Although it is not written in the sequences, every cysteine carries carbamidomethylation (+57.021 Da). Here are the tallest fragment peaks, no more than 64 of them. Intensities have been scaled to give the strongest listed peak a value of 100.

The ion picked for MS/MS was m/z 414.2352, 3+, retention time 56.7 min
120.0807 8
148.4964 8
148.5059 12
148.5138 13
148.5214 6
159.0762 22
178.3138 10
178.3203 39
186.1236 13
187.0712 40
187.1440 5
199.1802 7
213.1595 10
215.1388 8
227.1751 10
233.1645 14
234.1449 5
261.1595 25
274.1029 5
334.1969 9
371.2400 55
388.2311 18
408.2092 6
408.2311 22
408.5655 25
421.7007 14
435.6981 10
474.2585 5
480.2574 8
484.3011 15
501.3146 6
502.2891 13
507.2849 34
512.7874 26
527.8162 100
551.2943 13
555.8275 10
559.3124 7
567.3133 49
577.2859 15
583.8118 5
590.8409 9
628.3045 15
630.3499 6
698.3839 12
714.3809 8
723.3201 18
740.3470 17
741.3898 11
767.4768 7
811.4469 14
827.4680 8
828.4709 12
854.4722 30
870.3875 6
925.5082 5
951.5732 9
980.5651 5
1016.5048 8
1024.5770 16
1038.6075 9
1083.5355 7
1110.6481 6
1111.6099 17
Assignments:
| m/z | ion |
|---|---|
| 159.0762 | a2+ |
| 187.0712 | b2+ |
| 199.1802 | int LL-CO |
| 227.1751 | int LL |
| 234.1449 | y2+ |
| 274.1029 | b3+ |
| 388.2311 | z4+ |
| 408.2311 | p-H2O+++ |
| 408.5655 | p-H2O+++ isotope |
| 484.3011 | y9++ |
| 501.3146 | z5+ |
| 512.7874 | c10++ |
| 527.8162 | y10++ |
| 628.3045 | c6+ |
| 741.3898 | c7+ |
| 767.4768 | y7+ |
| 854.4722 | c8+ |
| 925.5082 | c9+ |
| 951.5732 | z9+ |
| 1024.5770 | c10+ |
| 1038.6075 | z10+ |
| 1110.6481 | z11+H+ |
| 1111.6099 | c11+ |
Putative peptide: DASSIHLLAVSK - confident
Formula: C54H93N15O18
Precursor mass error: +1.2 ppm
Backbone bonds with an ion: 9 of 11
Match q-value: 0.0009

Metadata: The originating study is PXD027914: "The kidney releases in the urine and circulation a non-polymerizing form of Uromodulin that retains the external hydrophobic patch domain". Conditions of this sample: organism: Homo sapiens; method: Orbitrap Fusion Lumos, trypsin digest, EThcD. The peptides result from digestion with trypsin. The fragments were produced by EThcD.